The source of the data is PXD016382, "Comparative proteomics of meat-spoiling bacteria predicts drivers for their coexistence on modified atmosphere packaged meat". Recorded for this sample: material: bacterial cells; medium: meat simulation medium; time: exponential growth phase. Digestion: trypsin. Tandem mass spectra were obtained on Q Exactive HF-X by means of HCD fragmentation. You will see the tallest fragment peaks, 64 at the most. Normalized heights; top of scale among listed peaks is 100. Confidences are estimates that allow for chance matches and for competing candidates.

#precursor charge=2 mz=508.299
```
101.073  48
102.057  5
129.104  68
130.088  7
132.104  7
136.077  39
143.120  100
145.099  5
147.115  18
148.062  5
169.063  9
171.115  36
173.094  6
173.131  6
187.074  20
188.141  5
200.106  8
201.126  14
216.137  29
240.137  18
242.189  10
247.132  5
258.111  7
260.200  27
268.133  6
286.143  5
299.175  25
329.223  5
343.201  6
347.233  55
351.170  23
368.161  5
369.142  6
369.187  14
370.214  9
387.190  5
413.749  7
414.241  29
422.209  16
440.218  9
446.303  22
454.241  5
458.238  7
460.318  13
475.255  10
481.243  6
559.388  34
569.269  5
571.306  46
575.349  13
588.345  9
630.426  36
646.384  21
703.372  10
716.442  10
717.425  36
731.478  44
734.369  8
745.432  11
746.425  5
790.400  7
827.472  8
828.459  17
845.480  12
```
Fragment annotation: 132.104 [y1 +L]; 260.200 [y2 +K]; 347.233 [y3 +S]; 460.318 [y4 +I]; 575.349 [y5 +N[+0.9840]]; 646.384 [y6 +A]; 717.425 [y7 +A]; 845.480 [y8 +Q]; 171.115 [b2 +GL]; 299.175 [b3 +Q]; 370.214 [b4 +A]; 242.189 [y2-18]; 329.223 [y3-18]; 827.472 [y8-18]; 828.459 [y8-17]; 414.241 [y8-18^2+]; 143.120 [a2]; 258.111 [int(AAN[+0.9840])]; 387.190 [int(AN[+0.9840]IS)]; 101.073 [imm(Q)]
Assignment: GLQAAN[+0.9840]ISKL
Certainty: 99%
Lower-ranked matches: nothing close
Molecular formula: C44H78N12O15
Share of listed intensity explained: 43%
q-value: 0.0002
From protein: Cold-shock protein (KII88_07250, A0AB35G037)
Residues: 57-66
Species: Leuconostoc gelidum
Observed mass: 1014.583 Da
Order not fixed by the main ion series: G1-L2